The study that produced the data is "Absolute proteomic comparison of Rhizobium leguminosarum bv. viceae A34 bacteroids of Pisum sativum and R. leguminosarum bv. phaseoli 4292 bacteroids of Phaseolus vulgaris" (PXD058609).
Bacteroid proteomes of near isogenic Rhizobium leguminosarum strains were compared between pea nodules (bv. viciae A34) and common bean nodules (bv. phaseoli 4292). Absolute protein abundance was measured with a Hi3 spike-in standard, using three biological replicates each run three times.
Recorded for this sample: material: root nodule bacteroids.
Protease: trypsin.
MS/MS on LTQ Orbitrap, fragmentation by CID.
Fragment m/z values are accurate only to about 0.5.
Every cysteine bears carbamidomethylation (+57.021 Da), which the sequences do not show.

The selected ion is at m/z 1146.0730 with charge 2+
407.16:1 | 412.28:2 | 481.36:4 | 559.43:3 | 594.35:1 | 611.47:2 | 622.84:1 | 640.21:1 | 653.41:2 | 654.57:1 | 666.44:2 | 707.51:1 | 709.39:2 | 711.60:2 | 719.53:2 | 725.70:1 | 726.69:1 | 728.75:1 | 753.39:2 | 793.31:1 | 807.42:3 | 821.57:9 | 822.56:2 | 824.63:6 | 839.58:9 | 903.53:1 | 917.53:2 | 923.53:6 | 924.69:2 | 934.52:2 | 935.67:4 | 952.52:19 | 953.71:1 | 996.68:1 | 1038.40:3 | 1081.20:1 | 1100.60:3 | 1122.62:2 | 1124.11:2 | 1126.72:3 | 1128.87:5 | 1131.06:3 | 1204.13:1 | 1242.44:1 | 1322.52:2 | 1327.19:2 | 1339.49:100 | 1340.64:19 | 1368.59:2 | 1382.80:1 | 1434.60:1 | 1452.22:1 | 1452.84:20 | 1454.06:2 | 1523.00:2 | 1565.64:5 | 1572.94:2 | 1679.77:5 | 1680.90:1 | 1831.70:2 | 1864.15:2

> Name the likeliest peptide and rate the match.
EVAQAINIIPGFDGFCVGNNR (confidence 99%)

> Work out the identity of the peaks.
- y12, 1339.49
- y13, 1452.84
- y12 M+1, 1340.64
- b9, 952.52
- b8-H2O, 821.57
- b8, 839.58
- y8, 923.53
- y15, 1679.77
- y14, 1565.64
- b9-NH3, 935.67
- b5-H2O, 481.36
- y9, 1038.40
- y5, 559.43
- b9-H2O, 934.52
- y8 M+1, 924.69
- b9 M+1, 953.71
- y15 M+1, 1680.90

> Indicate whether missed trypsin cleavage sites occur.
Missed cleavages: none.

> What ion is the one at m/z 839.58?
For m/z 839.58, the assignment is b8: the first 8 residues (EVAQAINI), charge 1+.

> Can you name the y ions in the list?
y5, y8, y9, y12, y13, y14 and y15.